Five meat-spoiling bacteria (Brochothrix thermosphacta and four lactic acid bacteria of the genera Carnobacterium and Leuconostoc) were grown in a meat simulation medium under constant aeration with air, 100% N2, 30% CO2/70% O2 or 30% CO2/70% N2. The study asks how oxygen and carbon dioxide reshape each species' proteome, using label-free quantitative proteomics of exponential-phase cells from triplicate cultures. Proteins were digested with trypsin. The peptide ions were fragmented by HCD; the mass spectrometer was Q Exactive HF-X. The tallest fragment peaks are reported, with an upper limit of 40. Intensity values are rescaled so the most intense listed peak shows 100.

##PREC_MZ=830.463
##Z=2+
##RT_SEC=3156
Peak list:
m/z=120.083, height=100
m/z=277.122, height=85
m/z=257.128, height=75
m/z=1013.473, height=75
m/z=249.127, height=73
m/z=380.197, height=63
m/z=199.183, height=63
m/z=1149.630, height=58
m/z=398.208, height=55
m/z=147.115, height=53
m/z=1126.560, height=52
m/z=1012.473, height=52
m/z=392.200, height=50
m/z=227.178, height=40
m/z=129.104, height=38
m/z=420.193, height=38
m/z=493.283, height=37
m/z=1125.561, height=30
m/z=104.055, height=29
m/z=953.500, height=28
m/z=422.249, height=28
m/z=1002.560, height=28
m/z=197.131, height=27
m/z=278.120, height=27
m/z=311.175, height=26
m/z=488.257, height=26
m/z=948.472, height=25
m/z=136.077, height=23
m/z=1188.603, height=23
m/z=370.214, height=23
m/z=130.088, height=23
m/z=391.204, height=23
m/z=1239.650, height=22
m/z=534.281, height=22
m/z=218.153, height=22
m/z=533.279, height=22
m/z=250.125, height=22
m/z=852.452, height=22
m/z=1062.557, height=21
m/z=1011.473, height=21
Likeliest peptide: [+26.0157]-IGNSLFEADKVELAK (prob. 90%)
Modified residues: an acetaldehyde adduct on the N-terminus | Backbone bonds with an ion: 7 of 14 | Residues whose order the peaks leave open: I1-G2, E7-L13
Assignments:
| m/z | ion |
|---|---|
| 120.083 | imm. F |
| 129.104 | y1-H2O |
| 130.088 | y1-NH3 |
| 147.115 | y1 |
| 197.131 | b2 |
| 218.153 | y2 |
| 311.175 | b3 |
| 370.214 | a4 |
| 380.197 | b4-H2O |
| 398.208 | b4 |
| 493.283 | b5-H2O |
| 1002.560 | y9 |
| 1149.630 | y10 |